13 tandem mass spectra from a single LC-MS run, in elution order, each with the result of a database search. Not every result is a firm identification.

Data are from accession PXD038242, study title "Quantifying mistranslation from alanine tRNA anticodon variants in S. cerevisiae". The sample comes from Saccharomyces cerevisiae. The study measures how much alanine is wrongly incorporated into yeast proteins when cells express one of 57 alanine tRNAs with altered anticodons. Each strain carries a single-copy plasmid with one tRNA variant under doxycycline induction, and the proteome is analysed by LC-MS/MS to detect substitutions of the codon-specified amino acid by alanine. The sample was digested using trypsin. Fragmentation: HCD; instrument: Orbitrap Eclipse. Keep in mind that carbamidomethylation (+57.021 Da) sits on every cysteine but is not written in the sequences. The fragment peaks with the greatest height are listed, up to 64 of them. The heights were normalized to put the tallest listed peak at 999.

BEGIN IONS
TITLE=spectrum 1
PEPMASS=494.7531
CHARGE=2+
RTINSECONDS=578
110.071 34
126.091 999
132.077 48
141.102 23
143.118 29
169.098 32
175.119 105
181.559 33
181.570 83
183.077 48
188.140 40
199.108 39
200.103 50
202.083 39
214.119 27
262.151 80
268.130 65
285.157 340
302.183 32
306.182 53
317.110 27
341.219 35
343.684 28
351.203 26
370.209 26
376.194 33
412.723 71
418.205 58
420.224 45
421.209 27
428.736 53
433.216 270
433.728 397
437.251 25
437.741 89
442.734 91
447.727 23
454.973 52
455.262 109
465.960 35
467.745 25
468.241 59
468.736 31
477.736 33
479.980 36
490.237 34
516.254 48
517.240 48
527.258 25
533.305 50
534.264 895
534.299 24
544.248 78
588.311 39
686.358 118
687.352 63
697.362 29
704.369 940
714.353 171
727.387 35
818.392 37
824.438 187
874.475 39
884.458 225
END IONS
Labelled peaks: nothing assigned
Suggested sequence: unassigned
Precursor neutral mass: 987.492 Da

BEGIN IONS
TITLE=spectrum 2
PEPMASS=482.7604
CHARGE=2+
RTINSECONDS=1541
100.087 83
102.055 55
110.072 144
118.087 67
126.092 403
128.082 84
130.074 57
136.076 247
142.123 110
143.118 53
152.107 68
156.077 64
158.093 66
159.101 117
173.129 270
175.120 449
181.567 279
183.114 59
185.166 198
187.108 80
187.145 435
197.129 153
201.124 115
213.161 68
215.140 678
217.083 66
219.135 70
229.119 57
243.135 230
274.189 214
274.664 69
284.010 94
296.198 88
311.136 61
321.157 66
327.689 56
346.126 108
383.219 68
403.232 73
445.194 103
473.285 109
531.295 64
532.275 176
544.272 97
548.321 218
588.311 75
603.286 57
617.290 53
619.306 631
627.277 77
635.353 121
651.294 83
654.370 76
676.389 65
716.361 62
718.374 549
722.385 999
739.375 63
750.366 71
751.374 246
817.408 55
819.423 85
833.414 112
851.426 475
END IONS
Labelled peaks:
- 175.120: y1+
- 548.321: y4+
- 274.664: y4++
- 635.353: y5+
- 722.385: y6+
- 851.426: y7+
- 243.135: b2+
- 158.093: y1-NH3+
- 321.157: y2-NH3+
- 531.295: y4-NH3+
- 833.414: y7-H2O+
- 215.140: a2+
- 102.055: imm. E
- 136.076: imm. Y
Suggested sequence: IESSPIYR - 90%
Modifications: none
Intensity explained: 37%
From protein: Telomere length regulator protein RIF1 (RIF1, P29539)
Precursor neutral mass: 963.506 Da

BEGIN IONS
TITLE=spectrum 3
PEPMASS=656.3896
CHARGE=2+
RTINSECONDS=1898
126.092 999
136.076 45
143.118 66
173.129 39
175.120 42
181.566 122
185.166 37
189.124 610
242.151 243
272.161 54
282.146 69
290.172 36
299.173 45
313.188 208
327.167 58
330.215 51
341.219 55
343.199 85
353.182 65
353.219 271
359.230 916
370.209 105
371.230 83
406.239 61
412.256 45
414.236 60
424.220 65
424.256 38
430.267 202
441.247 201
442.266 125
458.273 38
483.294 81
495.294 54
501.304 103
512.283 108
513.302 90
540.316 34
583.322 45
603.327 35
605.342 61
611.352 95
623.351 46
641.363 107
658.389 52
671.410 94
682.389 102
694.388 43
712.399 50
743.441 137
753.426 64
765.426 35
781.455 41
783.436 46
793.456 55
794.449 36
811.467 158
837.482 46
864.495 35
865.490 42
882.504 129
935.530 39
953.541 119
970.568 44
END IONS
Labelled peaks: nothing assigned
Suggested sequence: unidentified
Precursor neutral mass: 1310.765 Da

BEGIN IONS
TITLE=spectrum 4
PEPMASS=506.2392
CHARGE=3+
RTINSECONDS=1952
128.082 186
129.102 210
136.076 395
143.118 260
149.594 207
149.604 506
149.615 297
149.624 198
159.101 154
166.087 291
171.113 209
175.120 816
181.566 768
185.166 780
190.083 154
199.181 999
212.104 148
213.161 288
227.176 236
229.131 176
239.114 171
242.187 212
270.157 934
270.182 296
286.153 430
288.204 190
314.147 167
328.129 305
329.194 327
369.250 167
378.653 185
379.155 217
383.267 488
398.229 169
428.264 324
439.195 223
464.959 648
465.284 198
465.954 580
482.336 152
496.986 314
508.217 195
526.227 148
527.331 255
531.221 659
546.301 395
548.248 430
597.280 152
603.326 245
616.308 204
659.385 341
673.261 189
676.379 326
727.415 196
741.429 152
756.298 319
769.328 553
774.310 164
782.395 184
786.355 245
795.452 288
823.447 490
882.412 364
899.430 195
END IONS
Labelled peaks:
- 175.120: y1+
- 546.301: y5+
- 659.385: y6+
- 212.104: b2+
- 136.076: imm. Y
Suggested sequence: NPACDYHLGNISR - 75%
Precursor neutral mass: 1515.696 Da

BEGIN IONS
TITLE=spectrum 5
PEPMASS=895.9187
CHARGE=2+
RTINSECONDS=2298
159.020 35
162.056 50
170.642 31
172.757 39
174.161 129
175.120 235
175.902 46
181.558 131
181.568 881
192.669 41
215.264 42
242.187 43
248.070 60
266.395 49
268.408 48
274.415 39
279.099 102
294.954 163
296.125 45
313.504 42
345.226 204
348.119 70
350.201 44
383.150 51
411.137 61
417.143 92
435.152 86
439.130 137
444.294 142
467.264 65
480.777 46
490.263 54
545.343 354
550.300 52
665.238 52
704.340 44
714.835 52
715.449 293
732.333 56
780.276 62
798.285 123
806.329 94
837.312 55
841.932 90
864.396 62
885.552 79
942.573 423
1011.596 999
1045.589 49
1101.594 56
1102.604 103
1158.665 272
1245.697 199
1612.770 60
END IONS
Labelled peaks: nothing assigned
Suggested sequence: no reliable match
Precursor neutral mass: 1789.823 Da

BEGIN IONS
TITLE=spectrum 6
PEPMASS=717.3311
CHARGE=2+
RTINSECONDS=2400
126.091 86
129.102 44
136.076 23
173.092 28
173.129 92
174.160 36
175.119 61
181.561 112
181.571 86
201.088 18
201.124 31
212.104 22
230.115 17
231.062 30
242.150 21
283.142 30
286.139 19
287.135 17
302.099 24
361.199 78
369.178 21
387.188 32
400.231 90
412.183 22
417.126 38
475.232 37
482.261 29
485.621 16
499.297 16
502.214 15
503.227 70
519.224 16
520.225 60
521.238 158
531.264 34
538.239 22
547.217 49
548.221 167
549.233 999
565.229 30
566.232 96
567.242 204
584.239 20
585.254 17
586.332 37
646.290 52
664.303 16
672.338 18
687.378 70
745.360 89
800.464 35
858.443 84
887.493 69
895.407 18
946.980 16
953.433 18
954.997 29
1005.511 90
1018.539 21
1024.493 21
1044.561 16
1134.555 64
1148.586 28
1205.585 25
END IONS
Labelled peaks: nothing assigned
Suggested sequence: unidentified
Precursor neutral mass: 1432.648 Da

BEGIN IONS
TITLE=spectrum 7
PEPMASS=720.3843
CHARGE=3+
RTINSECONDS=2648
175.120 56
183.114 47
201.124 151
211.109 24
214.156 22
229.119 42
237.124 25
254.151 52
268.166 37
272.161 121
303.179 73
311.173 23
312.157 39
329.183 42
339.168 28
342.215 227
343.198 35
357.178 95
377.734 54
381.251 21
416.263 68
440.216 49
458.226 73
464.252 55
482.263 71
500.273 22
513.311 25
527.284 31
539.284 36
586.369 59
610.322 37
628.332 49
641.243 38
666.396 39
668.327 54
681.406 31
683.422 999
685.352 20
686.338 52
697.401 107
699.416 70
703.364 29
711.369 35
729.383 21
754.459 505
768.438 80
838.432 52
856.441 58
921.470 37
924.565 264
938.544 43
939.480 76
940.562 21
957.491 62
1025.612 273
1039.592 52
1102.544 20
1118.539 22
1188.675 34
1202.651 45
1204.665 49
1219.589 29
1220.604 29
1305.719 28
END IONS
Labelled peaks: nothing assigned
Suggested sequence: unassigned
Precursor neutral mass: 2158.131 Da

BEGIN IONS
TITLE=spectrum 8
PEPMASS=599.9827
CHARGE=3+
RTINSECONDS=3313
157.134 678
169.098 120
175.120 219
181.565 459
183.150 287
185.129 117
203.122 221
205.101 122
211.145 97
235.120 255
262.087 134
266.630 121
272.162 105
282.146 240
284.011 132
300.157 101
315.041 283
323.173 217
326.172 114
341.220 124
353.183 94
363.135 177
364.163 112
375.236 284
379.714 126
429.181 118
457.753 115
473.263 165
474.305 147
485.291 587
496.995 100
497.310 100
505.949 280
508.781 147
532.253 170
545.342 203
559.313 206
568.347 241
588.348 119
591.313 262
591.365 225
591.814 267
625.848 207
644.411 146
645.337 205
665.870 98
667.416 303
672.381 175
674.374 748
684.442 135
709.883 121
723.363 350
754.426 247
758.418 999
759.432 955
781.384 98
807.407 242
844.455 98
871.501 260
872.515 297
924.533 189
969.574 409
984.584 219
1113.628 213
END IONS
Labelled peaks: nothing assigned
Suggested sequence: no confident match
Precursor neutral mass: 1796.926 Da

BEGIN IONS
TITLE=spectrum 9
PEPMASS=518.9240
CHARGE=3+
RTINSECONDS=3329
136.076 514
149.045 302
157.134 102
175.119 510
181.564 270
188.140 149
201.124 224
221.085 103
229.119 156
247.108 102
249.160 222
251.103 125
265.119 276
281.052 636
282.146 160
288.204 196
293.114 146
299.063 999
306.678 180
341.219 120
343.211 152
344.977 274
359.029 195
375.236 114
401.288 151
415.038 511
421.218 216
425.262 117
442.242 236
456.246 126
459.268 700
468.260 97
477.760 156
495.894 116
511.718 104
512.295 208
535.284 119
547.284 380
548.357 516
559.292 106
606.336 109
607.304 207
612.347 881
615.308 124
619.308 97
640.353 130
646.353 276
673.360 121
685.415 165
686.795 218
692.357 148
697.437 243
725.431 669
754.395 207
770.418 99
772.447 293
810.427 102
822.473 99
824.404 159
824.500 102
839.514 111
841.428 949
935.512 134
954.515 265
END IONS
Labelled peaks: nothing assigned
Suggested sequence: no confident match
Precursor neutral mass: 1553.750 Da

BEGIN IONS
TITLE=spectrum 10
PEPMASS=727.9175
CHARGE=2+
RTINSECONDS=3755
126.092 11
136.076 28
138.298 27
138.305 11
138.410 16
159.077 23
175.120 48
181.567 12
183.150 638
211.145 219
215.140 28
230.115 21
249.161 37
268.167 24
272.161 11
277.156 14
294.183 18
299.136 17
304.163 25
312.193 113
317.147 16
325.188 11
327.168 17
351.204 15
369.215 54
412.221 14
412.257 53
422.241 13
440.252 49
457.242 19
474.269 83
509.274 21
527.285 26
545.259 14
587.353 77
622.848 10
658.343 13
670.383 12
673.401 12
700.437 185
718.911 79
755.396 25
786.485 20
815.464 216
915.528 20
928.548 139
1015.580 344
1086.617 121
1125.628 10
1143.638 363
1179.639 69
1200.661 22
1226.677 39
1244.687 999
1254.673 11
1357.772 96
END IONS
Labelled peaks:
- 587.353: y5+
- 815.464: y7+
- 928.548: y8+
- 527.285: b4+
- 1125.628: b9+
- 1226.677: b10+
- 211.145: y2-H2O+
- 312.193: y3-H2O+
- 509.274: b4-H2O+
- 718.911: parent-H2O++
- 126.092: imm. K(ac)-NH3
Suggested sequence: LK[Acetyl]DQIVETRTPI - 70% or [Acetyl]-LKDQIVETRTPI - 15%
Same sequence; the site is what is uncertain.
From protein: 3-keto-steroid reductase ERG27 (ERG27, Q12452)
Precursor neutral mass: 1453.820 Da

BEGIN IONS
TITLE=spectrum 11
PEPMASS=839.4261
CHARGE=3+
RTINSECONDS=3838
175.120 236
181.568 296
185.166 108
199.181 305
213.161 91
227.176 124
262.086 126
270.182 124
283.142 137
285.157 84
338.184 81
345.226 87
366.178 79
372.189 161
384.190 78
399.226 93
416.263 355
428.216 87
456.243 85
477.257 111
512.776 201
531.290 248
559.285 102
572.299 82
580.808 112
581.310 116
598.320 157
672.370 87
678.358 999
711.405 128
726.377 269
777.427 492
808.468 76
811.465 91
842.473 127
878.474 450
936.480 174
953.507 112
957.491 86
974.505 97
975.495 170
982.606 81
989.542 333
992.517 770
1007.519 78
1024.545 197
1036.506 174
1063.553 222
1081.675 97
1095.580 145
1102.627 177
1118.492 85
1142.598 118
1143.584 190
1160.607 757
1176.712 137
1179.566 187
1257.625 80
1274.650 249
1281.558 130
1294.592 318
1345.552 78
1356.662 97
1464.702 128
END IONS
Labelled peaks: nothing assigned
Suggested sequence: unknown
Precursor neutral mass: 2515.256 Da

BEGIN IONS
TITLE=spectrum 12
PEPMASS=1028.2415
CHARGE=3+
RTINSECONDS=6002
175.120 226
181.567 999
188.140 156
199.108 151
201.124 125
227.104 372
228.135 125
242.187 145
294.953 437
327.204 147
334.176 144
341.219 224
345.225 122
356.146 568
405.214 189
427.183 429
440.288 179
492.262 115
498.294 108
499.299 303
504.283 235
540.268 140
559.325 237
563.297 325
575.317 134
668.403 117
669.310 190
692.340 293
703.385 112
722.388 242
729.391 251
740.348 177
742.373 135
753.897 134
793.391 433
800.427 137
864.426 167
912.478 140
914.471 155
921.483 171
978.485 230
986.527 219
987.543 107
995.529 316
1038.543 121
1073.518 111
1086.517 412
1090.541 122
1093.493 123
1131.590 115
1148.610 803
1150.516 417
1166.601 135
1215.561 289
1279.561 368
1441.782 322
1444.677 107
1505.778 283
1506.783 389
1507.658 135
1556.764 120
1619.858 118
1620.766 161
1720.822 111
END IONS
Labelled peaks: nothing assigned
Suggested sequence: not identified
Precursor neutral mass: 3081.703 Da

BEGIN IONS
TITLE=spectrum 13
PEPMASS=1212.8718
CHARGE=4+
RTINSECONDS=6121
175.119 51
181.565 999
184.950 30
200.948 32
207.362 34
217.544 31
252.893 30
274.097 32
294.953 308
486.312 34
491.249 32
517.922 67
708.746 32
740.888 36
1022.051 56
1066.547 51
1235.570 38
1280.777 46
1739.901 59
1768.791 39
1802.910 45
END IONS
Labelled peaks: nothing assigned
Suggested sequence: none found
Precursor neutral mass: 4847.458 Da